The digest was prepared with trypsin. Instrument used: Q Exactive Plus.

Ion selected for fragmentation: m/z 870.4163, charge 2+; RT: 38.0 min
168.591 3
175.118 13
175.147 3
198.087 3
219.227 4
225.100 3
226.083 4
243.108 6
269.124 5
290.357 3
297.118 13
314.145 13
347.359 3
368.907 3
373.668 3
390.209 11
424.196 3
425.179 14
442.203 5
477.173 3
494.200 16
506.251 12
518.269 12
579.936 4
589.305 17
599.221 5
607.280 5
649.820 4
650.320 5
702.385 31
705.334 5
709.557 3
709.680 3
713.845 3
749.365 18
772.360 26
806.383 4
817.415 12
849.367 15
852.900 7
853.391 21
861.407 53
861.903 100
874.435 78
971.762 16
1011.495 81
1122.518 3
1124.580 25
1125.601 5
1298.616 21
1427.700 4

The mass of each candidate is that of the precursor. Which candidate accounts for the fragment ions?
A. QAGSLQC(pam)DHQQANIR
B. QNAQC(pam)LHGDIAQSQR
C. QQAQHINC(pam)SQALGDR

Option B. The matched b and y ions number 2 for A, 18 for B and 2 for C.

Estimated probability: 90%
Annotated peaks: 175.118 y1 | 390.209 y3 | 518.269 y4 | 589.305 y5 | 702.385 y6 | 817.415 y7 | 874.435 y8 | 1011.495 y9 | 506.251 y9²⁺ | 1124.580 y10 | 1298.616 y11 | 649.820 y11²⁺ | 713.845 y12²⁺ | 749.365 y13²⁺ | 806.383 y14²⁺ | 243.108 b2 | 314.145 b3 | 442.203 b4 | 705.334 y12-NH3²⁺ | 225.100 b2-H2O | 226.083 b2-NH3 | 297.118 b3-NH3 | 424.196 b4-H2O | 425.179 b4-NH3 | 599.221 b5-NH3 | 849.367 b7-NH3 | 861.407 precursor-H2O²⁺ | 861.903 precursor-NH3²⁺ | 650.320 y11²⁺ isotope